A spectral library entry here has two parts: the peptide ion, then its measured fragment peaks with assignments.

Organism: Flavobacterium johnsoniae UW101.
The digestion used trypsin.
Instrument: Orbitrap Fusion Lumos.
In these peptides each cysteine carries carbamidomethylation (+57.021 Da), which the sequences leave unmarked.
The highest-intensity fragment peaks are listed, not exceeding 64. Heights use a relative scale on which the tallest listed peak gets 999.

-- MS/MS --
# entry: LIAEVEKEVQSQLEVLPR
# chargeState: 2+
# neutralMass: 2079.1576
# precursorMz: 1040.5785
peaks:
175.118|237 (y1)
199.180|471 (a2)
201.086|266 (int(AE))
201.122|121 (int(EV-CO))
213.158|76 (int(VL))
227.174|443 (b2)
228.132|71 (int(VQ))
229.117|82 (int(EV))
240.133|150
243.133|74 (int(LE))
255.144|116 (y2-NH3)
272.170|369 (y2)
298.211|333 (b3)
300.154|194 (int(AEV))
314.170|127 (int(IAE))
342.199|78 (int(LEV))
357.211|59 (int(VEK))
369.177|74 (int(EKE-H2O))
385.251|162 (y3)
387.186|78 (int(EKE))
399.259|91 (a4)
413.238|184 (int(IAEV))
427.253|322 (b4)
429.197|82 (int(AEVE))
468.243|81
484.322|219 (y4)
498.328|99 (a5)
526.322|122 (b5)
542.283|72
553.966|68
564.349|109
610.694|60
613.365|169 (y5)
675.339|71
726.446|82 (y6)
799.417|74
816.359|129
854.505|115 (y7)
890.509|67
894.491|73 (b8-H2O)
898.489|59
912.498|200 (b8)
927.502|89 (y16++)
941.537|466 (y8)
1052.572|171 (y9-NH3)
1069.594|696 (y9)
1168.660|727 (y10)
1264.705|153
1279.695|114 (y11-H2O)
1297.701|999 (y11)
1311.539|68
1368.669|74
1369.670|85
1425.797|522 (y12)
1465.718|100
1481.753|110
1515.710|105
1536.816|71
1537.821|162 (y13-NH3)
1554.839|650 (y13)
1653.913|162 (y14)
1782.913|79
1827.299|67
1853.989|129 (y16)
Est. probability: 0.99

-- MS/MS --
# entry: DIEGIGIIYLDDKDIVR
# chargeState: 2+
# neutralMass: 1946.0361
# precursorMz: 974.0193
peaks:
171.112|63 (int(GI))
175.118|199 (y1)
187.070|76 (int(EG))
201.122|816 (a2)
228.133|55 (int(GIG))
229.117|398 (b2)
249.097|64
249.158|61 (int(IY-CO))
254.148|96
269.184|58
272.159|42
274.186|64 (y2)
277.153|62 (int(IY))
282.143|84 (int(IEG-H2O))
284.195|93 (int(IGI))
286.139|59
297.180|39
300.154|84 (int(IEG))
313.222|60
328.149|237
339.164|75
341.216|60 (int(GIGI))
357.175|63 (int(EGIG))
358.159|165 (b3)
380.138|48
387.269|456 (y3)
397.170|64 (b4-H2O)
399.221|40
415.180|497 (b4)
424.253|52
442.263|48
452.248|46
454.191|101
472.201|84
483.243|75
500.268|70 (a5)
502.296|108 (y4)
528.263|45 (b5)
557.290|95 (a6)
567.273|84 (b6-H2O)
568.797|66 (y9++)
585.284|190 (b6)
625.339|62 (y10++)
630.390|640 (y5)
670.373|42 (a7)
698.368|79 (b7)
710.391|50 (y12++)
728.392|52 (y6-NH3)
745.415|512 (y6)
750.326|51
843.418|50 (y7-NH3)
860.442|340 (y7)
863.410|69
1033.513|43
1119.566|58 (y9-NH3)
1136.585|999 (y9)
1232.647|53 (y10-NH3)
1249.668|966 (y10)
1362.752|177 (y11)
1402.752|71 (y12-NH3)
1419.772|999 (y12)
1532.851|64 (y13)
1589.875|127 (y14)
1590.878|139 (y14 13C)
Est. probability: 0.99

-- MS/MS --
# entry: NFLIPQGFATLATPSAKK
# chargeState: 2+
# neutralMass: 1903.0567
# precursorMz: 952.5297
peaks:
198.122|28 (int(PQ-CO))
199.179|16
200.138|23 (int(AK))
217.096|22
226.117|88 (int(PQ))
234.122|300 (a2)
238.117|23 (int(PSA-H2O))
245.091|24 (b2-NH3)
256.128|25 (int(PSA))
262.117|500 (b2)
275.206|22 (y2)
283.139|75 (int(PQG))
316.164|66
330.180|18
347.206|40 (a3)
357.190|101 (b3-H2O)
358.174|64 (b3-NH3)
359.172|21
375.201|999 (b3)
384.222|77 (int(PSAK))
402.211|53
430.206|67 (int(PQGF))
433.274|16 (y4)
472.254|18
473.249|25
484.217|21
488.284|22 (b4)
501.243|53 (int(PQGFA))
512.317|16 (y5-H2O)
530.327|242 (y5)
543.291|16
584.280|67
602.291|36 (int(PQGFAT))
613.363|16 (y6-H2O)
631.374|114 (y6)
644.337|22
684.399|21 (y7-H2O)
687.378|29
691.372|16
697.363|53
702.410|84 (y7)
708.892|55 (y14++)
715.373|32
758.416|16
768.399|24
786.410|39
815.493|70 (y8)
869.445|68
887.456|46
916.540|81 (y9)
987.576|86 (y10)
1134.644|33 (y11)
1173.652|25 (y12-H2O)
1191.665|139 (y12)
1270.669|19
1271.674|19
1288.684|22
1302.698|30 (y13-NH3)
1319.720|25 (y13)
1372.749|22
1381.741|22
1398.763|74 (y14-H2O)
1416.773|532 (y14)
1529.855|31 (y15)
Est. probability: 0.99

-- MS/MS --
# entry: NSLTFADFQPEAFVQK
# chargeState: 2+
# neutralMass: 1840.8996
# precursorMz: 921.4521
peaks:
147.112|75 (y1)
157.059|109
174.086|275 (a2)
184.070|139 (b2-H2O)
202.081|548 (b2)
215.138|133 (int(LT))
219.111|134 (int(FA))
221.127|213 (int(TF-CO))
226.117|78 (int(QP))
227.101|206 (int(PE))
228.132|129 (int(VQ))
238.117|77
239.149|74
240.133|82
249.122|155 (int(TF))
257.159|174 (y2-H2O)
258.143|323 (y2-NH3)
262.116|76
275.170|206 (y2)
276.133|174 (int(FQ))
279.144|80
284.159|116 (int(SLT-H2O))
287.169|66 (a3)
297.154|273 (b3-H2O)
298.138|723 (b3-NH3)
302.169|119 (int(SLT))
315.164|496 (b3)
334.138|187 (int(FAD))
338.133|89
344.195|78
355.159|71 (int(QPE))
371.189|81
374.237|239 (y3)
375.200|82 (int(FVQ))
380.190|100
381.174|198
391.159|111 (int(DFQ))
398.201|351 (b4-H2O)
399.184|98 (b4-NH3)
409.169|156
416.211|155 (b4)
417.211|306
435.185|81 (int(TFAD))
445.205|423 (int(PEAF))
500.247|67
516.279|142
521.305|330 (y4)
528.241|99
544.273|260 (int(PEAFV))
556.237|142
561.301|73
592.341|258 (y5)
609.261|69
654.321|73
672.331|153 (int(PEAFVQ))
818.435|999 (y7)
835.351|69
928.479|118 (y8-H2O)
929.472|176 (y8-NH3)
1093.557|174 (y9)
1208.585|106 (y10)
1209.585|126 (y10 13C)
1279.620|140 (y11)
1527.737|103 (y13)
Est. probability: 0.99